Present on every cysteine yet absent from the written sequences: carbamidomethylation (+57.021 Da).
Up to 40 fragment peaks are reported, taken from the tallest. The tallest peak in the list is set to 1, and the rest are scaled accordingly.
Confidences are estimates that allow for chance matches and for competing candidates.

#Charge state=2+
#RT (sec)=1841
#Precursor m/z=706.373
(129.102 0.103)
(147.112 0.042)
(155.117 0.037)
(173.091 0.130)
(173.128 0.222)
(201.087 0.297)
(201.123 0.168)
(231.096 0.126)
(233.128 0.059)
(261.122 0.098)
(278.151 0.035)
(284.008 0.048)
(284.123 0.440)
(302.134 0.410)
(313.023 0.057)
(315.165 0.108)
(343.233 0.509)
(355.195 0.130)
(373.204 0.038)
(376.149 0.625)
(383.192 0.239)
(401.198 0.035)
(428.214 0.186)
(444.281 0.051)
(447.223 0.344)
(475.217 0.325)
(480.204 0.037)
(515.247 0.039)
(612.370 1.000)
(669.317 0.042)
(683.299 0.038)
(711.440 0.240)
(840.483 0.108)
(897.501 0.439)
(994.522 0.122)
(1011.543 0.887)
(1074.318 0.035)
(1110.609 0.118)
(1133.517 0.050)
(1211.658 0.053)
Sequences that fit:
#1 AETVNGEVPATPVK (prob. 99%)
PTMs: none; Chemical formula: C61H102N16O22; Explained intensity: 74%; From protein: RELT-like protein 1 (RELL1, Q8IUW5); Neutral mass: 1410.731 Da
What each peak is: 612.370 y6, 1011.543 y10, 343.233 y3, 284.123 b3-18, 897.501 y9, 302.134 b3, 201.087 b2, 711.440 y7, 383.192 b4-18, 173.128 int(TV-28), 201.123 int(TV), 173.091 a2, 231.096 int(ET), 994.522 y10-17, 1110.609 y11, 840.483 y8, 315.165 int(TVN), 129.102 y1-18, 1211.658 y12, 444.281 y4, 147.112 y1, 515.247 b5, 683.299 b7-18, 373.204 a4, 401.198 b4

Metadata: The material is from Homo sapiens. Fragmentation by HCD.